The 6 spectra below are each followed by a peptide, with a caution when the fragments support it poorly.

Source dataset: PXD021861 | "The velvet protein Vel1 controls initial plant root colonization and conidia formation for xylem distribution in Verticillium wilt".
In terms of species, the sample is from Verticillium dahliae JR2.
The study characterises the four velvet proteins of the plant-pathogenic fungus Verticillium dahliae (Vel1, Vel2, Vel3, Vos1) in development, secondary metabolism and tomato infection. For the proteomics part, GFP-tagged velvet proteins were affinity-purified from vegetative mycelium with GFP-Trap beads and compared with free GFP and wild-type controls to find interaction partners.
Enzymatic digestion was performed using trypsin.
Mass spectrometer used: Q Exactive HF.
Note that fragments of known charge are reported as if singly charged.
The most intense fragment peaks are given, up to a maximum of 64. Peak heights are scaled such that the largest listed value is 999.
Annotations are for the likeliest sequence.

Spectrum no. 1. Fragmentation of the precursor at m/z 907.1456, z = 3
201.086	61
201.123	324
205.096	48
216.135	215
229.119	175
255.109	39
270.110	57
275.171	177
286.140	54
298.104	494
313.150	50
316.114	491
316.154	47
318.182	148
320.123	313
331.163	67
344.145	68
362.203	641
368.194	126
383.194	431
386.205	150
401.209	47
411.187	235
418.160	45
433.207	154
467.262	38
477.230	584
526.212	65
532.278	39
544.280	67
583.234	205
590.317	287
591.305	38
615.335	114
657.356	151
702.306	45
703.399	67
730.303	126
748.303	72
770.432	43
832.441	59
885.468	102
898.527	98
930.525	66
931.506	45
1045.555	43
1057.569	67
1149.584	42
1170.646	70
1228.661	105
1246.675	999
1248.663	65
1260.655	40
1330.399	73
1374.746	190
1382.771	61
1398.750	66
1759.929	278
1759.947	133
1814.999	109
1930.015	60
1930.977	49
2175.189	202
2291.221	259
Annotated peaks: 275.171 is y2, 362.203 is y3, 477.230 is y4, 590.317 is y5, 703.399 is y6, 832.441 is y7, 931.506 is y8, 1246.675 is y11, 1374.746 is y12, 1759.947 is y17, 2291.221 is y22, 201.086 is b2, 316.114 is b3, 748.303 is b7, 1228.661 is y11-H2O, 298.104 is b3-H2O, 411.187 is b4-H2O, 526.212 is b5-H2O, 583.234 is b6-H2O, 730.303 is b7-H2O, 201.123 is internal-SL, 205.096 is internal-GF, 216.135 is internal-SK, 229.119 is internal-DI, 286.140 is internal-IDG, 313.150 is internal-N(+0.98)SK-H2O, 318.182 is internal-GFL, 320.123 is internal-DGF, 331.163 is internal-N(+0.98)SK, 344.145 is internal-DID, 433.207 is internal-IDGF, 544.280 is internal-PAFVE, 657.356 is internal-PAFVEI
Best match: EADIDGFLVGGASLKPAFVEIIN(+0.98)SKQ
Conf.: 0.99
Chemical formula: C123H195N29O40; Monoisotopic mass: 2718.4116 Da; From protein: Triosephosphate isomerase (BJF96_g1677, A0A2J8EY50); Measured neutral mass: 2718.415 Da

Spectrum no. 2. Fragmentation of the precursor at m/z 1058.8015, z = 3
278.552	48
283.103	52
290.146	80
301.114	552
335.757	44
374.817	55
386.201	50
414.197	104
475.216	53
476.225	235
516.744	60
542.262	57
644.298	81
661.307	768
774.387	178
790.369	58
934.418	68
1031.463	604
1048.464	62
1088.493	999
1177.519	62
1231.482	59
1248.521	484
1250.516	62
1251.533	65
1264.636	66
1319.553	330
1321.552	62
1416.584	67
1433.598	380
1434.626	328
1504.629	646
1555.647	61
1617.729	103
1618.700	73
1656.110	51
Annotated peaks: 290.146 is y2, 476.225 is y3, 661.307 is y5, 774.387 is y6, 934.418 is y7, 1031.463 is y8, 1088.493 is y9, 1248.521 is y10, 1319.553 is y11, 1433.598 is y12, 1504.629 is y13, 1617.729 is y14, 301.114 is b3, 414.197 is b4, 542.262 is b5, 790.369 is b7, 1048.464 is b9, 1555.647 is b14, 1231.482 is y10-NH3, 1416.584 is y12-NH3, 283.103 is b3-H2O, 1177.519 is b10-H2O, 386.201 is a4
Best match: DGQLQTFEEFGGM(+15.99)VLANAC(+57.02)GPC(+57.02)IGQWDR picked at isotope +2
Conf.: 0.99
Chemical formula: C135H202N38O45S3; Monoisotopic mass: 3171.3848 Da; Measured neutral mass: 3173.383 Da (M+2 peak)

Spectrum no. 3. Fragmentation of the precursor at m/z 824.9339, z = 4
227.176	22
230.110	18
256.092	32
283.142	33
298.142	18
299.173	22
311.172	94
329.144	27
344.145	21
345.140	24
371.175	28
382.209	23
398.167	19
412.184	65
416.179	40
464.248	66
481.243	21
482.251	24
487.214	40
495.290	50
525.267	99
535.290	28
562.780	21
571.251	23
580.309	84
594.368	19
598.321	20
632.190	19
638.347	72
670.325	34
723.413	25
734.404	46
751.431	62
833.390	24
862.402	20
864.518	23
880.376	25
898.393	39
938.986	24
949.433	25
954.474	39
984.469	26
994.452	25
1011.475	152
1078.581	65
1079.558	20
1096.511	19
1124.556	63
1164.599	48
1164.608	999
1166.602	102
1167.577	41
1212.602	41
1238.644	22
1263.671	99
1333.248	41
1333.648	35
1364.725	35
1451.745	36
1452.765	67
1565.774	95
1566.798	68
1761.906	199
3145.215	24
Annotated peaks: 495.290 is y3, 594.368 is y4, 723.413 is y5, 954.474 is y7, 1164.608 is y9, 1263.671 is y10, 1364.725 is y11, 1451.745 is y12, 1565.774 is y13, 1761.906 is y15, 329.144 is b4, 416.179 is b5, 487.214 is b6, 898.393 is b10, 1011.475 is b11, 1124.556 is b12, 525.267 is y8-H2O 2+, 1078.581 is y19-NH3 2+, 398.167 is b5-H2O, 880.376 is b10-H2O, 994.452 is b11-NH3, 1566.798 is b30-H2O 2+, 227.176 is internal-LL, 283.142 is internal-ANP, 298.142 is internal-APE, 299.173 is internal-ANL, 311.172 is internal-NPV, 345.140 is internal-AADS, 371.175 is internal-PIC(+57.02), 382.209 is internal-ANPV, 412.184 is internal-PEAN, 571.251 is internal-PIC(+57.02)AE, 598.321 is internal-PVNSTV, 638.347 is internal-PEANLL, 670.325 is internal-PIC(+57.02)AEV
Best match: AAADSAPEANLLIIANPVNSTVPIC(+57.02)AEVYK(+57.02)K
Conf.: 0.65
Runners-up: AAADSAPEANLLIIANPVNSTVPIC(+57.02)AEVYKK(+57.02), 0.05
The fragments leave the site open.
Measured neutral mass: 3295.706 Da

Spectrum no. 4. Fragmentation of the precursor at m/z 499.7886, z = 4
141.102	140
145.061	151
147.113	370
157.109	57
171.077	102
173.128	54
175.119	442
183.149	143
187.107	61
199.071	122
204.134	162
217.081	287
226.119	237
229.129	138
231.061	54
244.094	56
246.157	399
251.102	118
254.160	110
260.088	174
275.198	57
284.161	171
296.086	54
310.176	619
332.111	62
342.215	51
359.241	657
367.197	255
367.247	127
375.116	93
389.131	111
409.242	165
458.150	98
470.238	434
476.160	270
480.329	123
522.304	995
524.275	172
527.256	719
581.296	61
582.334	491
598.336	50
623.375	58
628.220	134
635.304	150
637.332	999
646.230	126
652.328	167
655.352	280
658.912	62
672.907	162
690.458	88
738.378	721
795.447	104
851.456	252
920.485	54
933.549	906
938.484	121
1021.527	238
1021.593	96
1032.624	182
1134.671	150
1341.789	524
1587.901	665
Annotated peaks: 147.113 is y1, 310.176 is y2, 409.242 is y3, 524.275 is y4, 652.328 is y5, 1341.789 is y11, 527.256 is b4, 655.352 is b5, 1021.593 is b8, 1134.671 is b9, 672.907 is b11 2+, 1587.901 is b13, 635.304 is y5-NH3, 637.332 is b5-H2O, 367.247 is internal-PLR, 480.329 is internal-PLRL
Best match: (+57.02)-RPTDKPLRLPLQDVYK
Conf.: 0.60
Runners-up: RPTDK(+57.02)PLRLPLQDVYK, 0.05; RPTD(+57.02)KPLRLPLQDVYK, 0.05
The fragments leave the site open.
Measured neutral mass: 1995.125 Da

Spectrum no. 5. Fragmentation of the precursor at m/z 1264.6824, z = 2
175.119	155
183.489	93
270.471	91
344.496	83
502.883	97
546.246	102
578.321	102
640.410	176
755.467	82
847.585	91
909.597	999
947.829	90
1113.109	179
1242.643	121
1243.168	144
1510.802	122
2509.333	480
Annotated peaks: 175.119 is y1, 640.410 is y6, 909.597 is y8, 546.246 is b5, 1242.643 is b11, 1510.802 is y13-NH3
Best match: TSDELVEIINQNFDLRPGVIVR picked at isotope +1
Conf.: 0.60
Measured neutral mass: 2527.350 Da (M+1 peak)

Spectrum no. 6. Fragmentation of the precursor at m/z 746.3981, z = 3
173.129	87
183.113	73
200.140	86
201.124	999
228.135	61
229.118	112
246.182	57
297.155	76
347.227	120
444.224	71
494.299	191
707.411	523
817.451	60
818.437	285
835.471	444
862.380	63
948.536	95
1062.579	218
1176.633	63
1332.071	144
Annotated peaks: 246.182 is y2, 347.227 is y3, 494.299 is y4, 707.411 is y7, 835.471 is y8, 948.536 is y9, 1062.579 is y10, 229.118 is b2, 862.380 is b9, 817.451 is y8-H2O, 818.437 is y8-NH3, 201.124 is a2, 200.140 is internal-LN-CO, 228.135 is internal-LN
Best match: DLGGGTFDVSLLNIQGGVFTVK
Conf.: 0.90
Chemical formula: C101H161N25O32; Monoisotopic mass: 2236.1739 Da; Measured neutral mass: 2236.172 Da